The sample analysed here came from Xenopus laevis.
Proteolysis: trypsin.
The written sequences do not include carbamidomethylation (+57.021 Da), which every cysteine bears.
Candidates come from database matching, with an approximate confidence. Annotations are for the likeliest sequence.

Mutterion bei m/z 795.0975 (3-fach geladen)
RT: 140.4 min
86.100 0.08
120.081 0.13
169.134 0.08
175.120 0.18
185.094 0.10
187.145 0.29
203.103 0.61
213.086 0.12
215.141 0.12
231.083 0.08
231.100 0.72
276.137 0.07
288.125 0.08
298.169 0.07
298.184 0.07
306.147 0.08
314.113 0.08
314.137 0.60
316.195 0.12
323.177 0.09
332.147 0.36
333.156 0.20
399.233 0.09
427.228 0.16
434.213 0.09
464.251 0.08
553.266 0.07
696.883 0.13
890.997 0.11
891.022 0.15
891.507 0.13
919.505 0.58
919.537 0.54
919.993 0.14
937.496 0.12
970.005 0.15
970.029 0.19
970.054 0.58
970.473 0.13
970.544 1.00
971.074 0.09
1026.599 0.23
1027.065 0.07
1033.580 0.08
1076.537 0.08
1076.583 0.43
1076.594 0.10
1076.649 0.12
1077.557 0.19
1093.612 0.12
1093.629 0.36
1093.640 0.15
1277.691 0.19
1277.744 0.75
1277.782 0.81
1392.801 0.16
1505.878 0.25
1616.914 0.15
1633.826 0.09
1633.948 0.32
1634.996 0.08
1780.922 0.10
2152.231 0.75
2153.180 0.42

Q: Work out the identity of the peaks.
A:
- y12, 1277.744
- b2, 231.100
- a2, 203.103
- b3-18, 314.137
- y17^2+, 919.505
- y20, 2153.180
- b3, 332.147
- y10, 1093.629
- y15, 1633.948
- int(TI-28), 187.145
- y14, 1505.878
- y19^2+, 1026.599
- int(GFQ), 333.156
- y18^2+, 970.029
- y1, 175.120
- y13, 1392.801
- b4-18, 427.228
- y15-17, 1616.914
- y17^2+ M+1, 919.993
- y16^2+ M+1, 891.507
- Imm-F, 120.081
- y13^2+, 696.883
- int(TI), 215.141
- b2-18, 213.086
- y16^2+, 890.997
- y10-17, 1076.594
- int(TGF), 306.147
- int(FQ), 276.137
- int(PVGGQN), 553.266

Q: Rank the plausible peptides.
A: TETITGFQIDAIPVGGQNPIRR
Confidence: 0.99

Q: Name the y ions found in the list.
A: y1, y10, y12, y13, y14, y15, y16, y17, y18, y19 and y20.

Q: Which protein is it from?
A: Fibronectin (LOC121393057, A0A1L8EWN9), residues 1930 to 1951.

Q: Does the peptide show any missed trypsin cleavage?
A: n = 1; after R21.